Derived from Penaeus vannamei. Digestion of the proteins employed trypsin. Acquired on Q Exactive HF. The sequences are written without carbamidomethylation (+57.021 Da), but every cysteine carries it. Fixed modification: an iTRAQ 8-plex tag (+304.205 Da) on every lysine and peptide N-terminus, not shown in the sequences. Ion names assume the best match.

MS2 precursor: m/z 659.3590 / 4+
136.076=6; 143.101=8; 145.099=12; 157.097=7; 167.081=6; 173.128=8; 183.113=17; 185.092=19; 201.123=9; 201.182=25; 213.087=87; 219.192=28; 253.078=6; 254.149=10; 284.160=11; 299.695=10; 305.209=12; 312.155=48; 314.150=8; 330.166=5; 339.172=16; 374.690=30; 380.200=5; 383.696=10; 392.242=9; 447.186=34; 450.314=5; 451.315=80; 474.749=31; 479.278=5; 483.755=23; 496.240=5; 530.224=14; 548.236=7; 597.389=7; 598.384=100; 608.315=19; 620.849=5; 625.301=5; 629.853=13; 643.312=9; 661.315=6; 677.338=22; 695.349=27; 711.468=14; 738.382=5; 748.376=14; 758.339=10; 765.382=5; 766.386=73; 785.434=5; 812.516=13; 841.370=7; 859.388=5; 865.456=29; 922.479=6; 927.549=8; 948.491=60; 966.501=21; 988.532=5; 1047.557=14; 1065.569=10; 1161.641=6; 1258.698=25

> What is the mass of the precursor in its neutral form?
Using (m/z − 1.00728) × 4, the mass is 2633.407 Da.

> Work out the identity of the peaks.
ion	m/z
internal PS-28	157.097
internal PS-18	167.081
internal VT-28	173.128
internal VT-18	183.113
internal PS	185.092
internal VT	201.123
internal PD	213.087
internal VPS	284.160
y2^2+	299.695
tag ion	305.209
internal VPD	312.155
internal DTL	330.166
b1	392.242
internal PSFD	447.186
y1	451.315
b2	479.278
internal PDVPS	496.240
internal PSFDT	548.236
y2	598.384
b3	608.315
y8-18^2+	620.849
y8^2+	629.853
internal PSFDTL	661.315
b4-18	677.338
b4	695.349
y3	711.468
b5-18	748.376
b5	766.386
y11^2+	785.434
y4	812.516
b6	865.456
y5	927.549
b7-18	948.491
b7	966.501
b8-18	1047.557
b8	1065.569
y7	1161.641
y8	1258.698

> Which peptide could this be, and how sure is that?
SSESAVTVPDVPSFDTLFK
Conf.: 0.99

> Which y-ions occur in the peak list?
y1, y2, y3, y4, y5, y7, y8 and y11.

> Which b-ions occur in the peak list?
b1, b2, b3, b4, b5, b6, b7 and b8.